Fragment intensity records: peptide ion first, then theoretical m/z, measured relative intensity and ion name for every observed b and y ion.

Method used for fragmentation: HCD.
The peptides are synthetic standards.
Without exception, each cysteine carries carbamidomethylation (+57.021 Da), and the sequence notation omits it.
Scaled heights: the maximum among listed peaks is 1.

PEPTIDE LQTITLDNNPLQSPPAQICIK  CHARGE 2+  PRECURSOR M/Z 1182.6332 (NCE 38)
147.113 <0.07> y(1)
242.150 <0.33> b(2)
260.197 <0.06> y(2)
343.198 <0.19> b(3)
420.228 <0.24> y(3)
533.312 <0.16> y(4)
661.370 <0.09> y(5)
732.407 <0.11> y(6)
829.460 <0.20> y(7)
926.513 <1.00> y(8)
1013.526 <0.23> b(9)
1013.545 <0.23> y(9)
1351.722 <0.11> b(12)
1351.740 <0.11> y(12)

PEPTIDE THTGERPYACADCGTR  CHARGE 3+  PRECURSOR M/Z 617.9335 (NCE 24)
175.119 <0.01> y(1)
239.114 <0.48> b(2)
333.188 <0.01> y(3)
340.162 <0.07> b(3)
341.667 <0.01> b(6)²⁺
420.160 <0.01> y(7)²⁺
471.725 <0.01> b(8)²⁺
493.219 <0.09> y(4)
507.244 <0.01> b(9)²⁺
526.226 <0.01> b(5)
585.737 <0.01> y(10)²⁺
587.259 <0.01> b(10)²⁺
608.246 <0.01> y(5)
622.777 <0.01> b(11)²⁺
663.788 <0.02> y(11)²⁺
679.283 <0.01> y(6)
680.291 <0.04> b(12)²⁺
728.309 <0.01> y(12)²⁺
756.820 <0.26> y(13)²⁺
807.343 <1.00> y(14)²⁺
839.313 <0.01> y(7)
942.443 <0.01> b(8)
1170.467 <0.01> y(10)

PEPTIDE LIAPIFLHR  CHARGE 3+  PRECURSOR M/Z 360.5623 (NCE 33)
175.119 <0.32> y(1)
227.175 <0.09> b(2)
286.669 <0.01> y(4)²⁺
298.213 <0.01> b(3)
312.178 <0.13> y(2)
343.211 <0.04> y(5)²⁺
391.737 <0.22> y(6)²⁺
395.265 <0.01> b(4)
425.262 <0.25> y(3)
427.256 <0.02> y(7)²⁺
572.330 <1.00> y(4)
685.414 <0.42> y(5)
782.467 <0.17> y(6)
853.504 <0.02> y(7)

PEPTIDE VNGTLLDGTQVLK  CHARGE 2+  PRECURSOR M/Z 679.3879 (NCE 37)
147.113 <0.37> y(1)
214.119 <0.60> b(2)
260.197 <0.49> y(2)
271.140 <0.30> b(3)
359.265 <0.29> y(3)
372.188 <0.07> b(4)
487.324 <0.19> y(4)
588.372 <0.09> y(5)
645.393 <0.79> y(6)
760.420 <0.95> y(7)
873.504 <1.00> y(8)
986.588 <0.47> y(9)
1087.636 <0.06> y(10)
1144.657 <0.28> y(11)
1258.700 <0.05> y(12)

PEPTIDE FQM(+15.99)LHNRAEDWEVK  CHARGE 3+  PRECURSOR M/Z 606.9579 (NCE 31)
147.113 <1.00> y(1)
246.181 <0.56> y(2)
276.134 <0.38> b(2)
561.303 <0.24> y(4)
573.781 <0.12> y(9)²⁺
629.785 <0.32> b(10)²⁺
642.310 <0.29> y(10)²⁺
673.313 <0.09> b(5)
698.852 <0.33> y(11)²⁺
772.370 <0.64> y(12)²⁺
787.346 <0.36> b(12)²⁺
787.356 <0.36> b(6)
836.399 <0.12> y(13)²⁺